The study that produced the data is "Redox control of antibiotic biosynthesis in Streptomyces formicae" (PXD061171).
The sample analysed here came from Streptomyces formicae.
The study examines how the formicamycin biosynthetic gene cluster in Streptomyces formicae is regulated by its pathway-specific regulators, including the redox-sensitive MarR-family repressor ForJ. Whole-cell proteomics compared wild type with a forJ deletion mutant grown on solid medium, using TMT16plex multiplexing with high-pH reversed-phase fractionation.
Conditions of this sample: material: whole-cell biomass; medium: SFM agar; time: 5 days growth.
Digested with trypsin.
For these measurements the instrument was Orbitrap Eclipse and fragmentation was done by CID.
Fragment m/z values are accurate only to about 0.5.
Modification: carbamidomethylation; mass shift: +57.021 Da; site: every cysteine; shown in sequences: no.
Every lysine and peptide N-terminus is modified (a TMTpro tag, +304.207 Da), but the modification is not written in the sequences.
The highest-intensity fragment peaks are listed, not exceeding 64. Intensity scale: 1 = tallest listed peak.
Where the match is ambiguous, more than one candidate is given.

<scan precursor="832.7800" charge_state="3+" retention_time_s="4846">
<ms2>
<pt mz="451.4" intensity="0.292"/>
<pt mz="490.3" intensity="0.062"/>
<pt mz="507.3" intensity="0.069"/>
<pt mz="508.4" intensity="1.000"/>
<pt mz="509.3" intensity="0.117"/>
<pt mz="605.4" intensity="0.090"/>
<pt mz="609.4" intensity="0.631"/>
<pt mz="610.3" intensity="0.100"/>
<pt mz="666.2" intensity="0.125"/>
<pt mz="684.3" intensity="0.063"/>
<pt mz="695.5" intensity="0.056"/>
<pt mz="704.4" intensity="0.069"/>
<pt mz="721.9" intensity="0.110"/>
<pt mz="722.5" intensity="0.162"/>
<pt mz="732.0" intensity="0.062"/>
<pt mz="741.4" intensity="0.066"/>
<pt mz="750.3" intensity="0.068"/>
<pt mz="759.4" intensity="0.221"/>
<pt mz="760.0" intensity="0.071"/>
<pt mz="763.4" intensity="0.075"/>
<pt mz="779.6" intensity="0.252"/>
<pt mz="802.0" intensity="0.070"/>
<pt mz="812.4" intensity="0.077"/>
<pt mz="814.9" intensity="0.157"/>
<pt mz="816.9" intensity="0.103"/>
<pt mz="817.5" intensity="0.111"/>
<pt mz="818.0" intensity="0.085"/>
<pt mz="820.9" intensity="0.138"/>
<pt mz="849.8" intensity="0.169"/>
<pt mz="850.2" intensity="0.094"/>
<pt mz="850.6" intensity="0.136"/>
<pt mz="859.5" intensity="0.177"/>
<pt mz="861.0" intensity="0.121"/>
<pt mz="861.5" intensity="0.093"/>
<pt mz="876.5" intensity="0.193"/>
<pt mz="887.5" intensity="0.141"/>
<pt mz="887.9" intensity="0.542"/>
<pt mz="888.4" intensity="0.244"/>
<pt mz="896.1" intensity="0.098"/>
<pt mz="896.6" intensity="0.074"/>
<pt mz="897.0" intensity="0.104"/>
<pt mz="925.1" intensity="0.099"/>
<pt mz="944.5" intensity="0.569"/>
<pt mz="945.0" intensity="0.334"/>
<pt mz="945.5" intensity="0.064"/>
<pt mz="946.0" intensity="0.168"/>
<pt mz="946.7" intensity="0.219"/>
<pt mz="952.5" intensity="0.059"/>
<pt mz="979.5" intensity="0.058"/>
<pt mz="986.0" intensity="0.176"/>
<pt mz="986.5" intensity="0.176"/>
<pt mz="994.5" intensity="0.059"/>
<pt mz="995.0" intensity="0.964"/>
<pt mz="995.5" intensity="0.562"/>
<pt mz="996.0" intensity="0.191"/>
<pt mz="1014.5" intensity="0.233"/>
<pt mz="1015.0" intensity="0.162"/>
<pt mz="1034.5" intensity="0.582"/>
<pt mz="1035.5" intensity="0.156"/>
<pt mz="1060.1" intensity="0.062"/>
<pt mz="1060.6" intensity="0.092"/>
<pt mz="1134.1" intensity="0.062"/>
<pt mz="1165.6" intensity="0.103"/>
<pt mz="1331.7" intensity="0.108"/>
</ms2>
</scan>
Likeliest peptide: SNEQIGTPEAWEAGLTGK, 99%
PTMs: only the fixed ones
Molecular formula: C97[13C]14H176N24[15N]4O36
Calculated monoisotopic mass: 2495.3153 Da
Mass error: +1.1 ppm
Intensity explained: 58%
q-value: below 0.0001
From protein: Putative secreted peptidase (KY5_2507c, A0A291Q7P9)
Taxon: Streptomyces formicae
Order taken from the database: S1-Q4, G6-T7, P8-A10
Fragment matches: y1 451.4 | y2 508.4 | y2 13C 509.3 | y3 609.4 | y3 13C 610.3 | y4-H2O 704.4 | y4 722.5 | y11++ 732.0 | b11++ 759.4 | b4 763.4 | y5 779.6 | y13-H2O++ 802.0 | b12-H2O++ 814.9 | y6 850.6 | b13++ or b5-NH3 859.5 | b5 876.5 | b14++ 887.9 | b15++ 944.5 | y7 979.5 | b16-H2O++ 986.0 | b16++ 995.0 | b7 1034.5 | b7 13C 1035.5 | y8 1165.6 | b10 1331.7